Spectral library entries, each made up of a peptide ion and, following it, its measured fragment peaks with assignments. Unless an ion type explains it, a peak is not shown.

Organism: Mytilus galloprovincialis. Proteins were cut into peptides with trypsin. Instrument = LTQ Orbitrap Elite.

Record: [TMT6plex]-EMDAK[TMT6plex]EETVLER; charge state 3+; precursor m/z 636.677
mz:102.054 ab:161 imm E
mz:112.087 ab:73 imm R-NH3
mz:158.092 ab:152 y1-NH3
mz:175.119 ab:1000 y1
mz:230.170 ab:797 whole tag
mz:287.136 ab:102 y2-NH3
mz:304.162 ab:84 y2
mz:331.218 ab:198 a1
mz:359.214 ab:201 b1
mz:417.246 ab:131 y3
mz:516.315 ab:136 y4
mz:605.280 ab:689 b3
mz:617.361 ab:222 y5
mz:676.317 ab:74 b4
mz:696.857 ab:90 b8++
mz:746.400 ab:275 y6
Conf.: 99%

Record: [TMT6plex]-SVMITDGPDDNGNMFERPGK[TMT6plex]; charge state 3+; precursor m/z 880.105
mz:230.170 ab:1000 whole tag
mz:289.207 ab:91 a1
mz:317.202 ab:417 b1
mz:376.274 ab:79 y1
mz:388.276 ab:138 a2
mz:416.270 ab:367 b2
mz:433.297 ab:105 y2
mz:519.315 ab:115 a3
mz:530.349 ab:544 y3
mz:547.311 ab:678 b3
mz:660.392 ab:239 b4
mz:669.422 ab:125 y4-NH3
mz:761.440 ab:118 b5
mz:798.466 ab:122 y5-NH3
mz:876.468 ab:704 b6
mz:933.487 ab:245 b7
mz:1264.659 ab:168 y9
mz:1378.693 ab:226 y10
mz:1545.715 ab:104 b13
mz:1762.813 ab:437 y14
Conf.: 99%